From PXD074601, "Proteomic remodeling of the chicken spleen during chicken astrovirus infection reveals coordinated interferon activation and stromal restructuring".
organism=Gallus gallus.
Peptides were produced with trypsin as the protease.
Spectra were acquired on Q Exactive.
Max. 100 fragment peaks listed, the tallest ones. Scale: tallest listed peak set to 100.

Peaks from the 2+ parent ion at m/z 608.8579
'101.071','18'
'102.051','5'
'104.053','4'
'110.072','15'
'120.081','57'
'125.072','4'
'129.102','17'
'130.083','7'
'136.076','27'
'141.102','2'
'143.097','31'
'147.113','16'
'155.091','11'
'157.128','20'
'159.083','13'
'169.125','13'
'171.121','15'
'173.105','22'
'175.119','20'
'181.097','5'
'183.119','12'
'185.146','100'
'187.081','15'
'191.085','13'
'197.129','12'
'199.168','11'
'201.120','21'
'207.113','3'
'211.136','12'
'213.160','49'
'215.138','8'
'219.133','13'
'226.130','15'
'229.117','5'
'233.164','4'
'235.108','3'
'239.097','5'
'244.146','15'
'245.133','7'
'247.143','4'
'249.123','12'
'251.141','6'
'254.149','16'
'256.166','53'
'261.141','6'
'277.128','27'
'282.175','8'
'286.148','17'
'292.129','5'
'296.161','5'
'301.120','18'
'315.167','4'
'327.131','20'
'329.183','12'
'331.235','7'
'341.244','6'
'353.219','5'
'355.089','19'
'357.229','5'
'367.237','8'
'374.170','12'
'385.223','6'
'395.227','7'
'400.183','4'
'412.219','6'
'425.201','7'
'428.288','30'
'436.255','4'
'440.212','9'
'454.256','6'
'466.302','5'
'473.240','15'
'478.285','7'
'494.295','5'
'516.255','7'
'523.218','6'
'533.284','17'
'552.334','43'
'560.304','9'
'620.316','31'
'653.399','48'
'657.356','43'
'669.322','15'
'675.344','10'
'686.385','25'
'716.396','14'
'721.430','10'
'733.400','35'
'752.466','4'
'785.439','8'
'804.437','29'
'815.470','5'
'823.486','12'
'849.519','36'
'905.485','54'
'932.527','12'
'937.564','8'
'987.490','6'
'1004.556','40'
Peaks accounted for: 120.081 -> F immonium, 175.119 -> y1, 213.160 -> b2, 412.219 -> int LSPN, 466.302 -> b5-H2O, 516.255 -> y4-NH3, 533.284 -> y4, 620.316 -> y5, 733.400 -> y6, 804.437 -> y7, 905.485 -> y8, 1004.556 -> y9
Suggested sequence: LVVTALSPNFR
Match confidence: 0.99
Molecular formula: C56H93N15O15 | Mass error: +3.0 ppm | Backbone bonds with an ion: 7 of 10 | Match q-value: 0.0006 | Protein's organism: Gallus gallus | Precursor neutral mass: 1215.701 Da | Order not shown by the fragments: L1-V2, P8-F10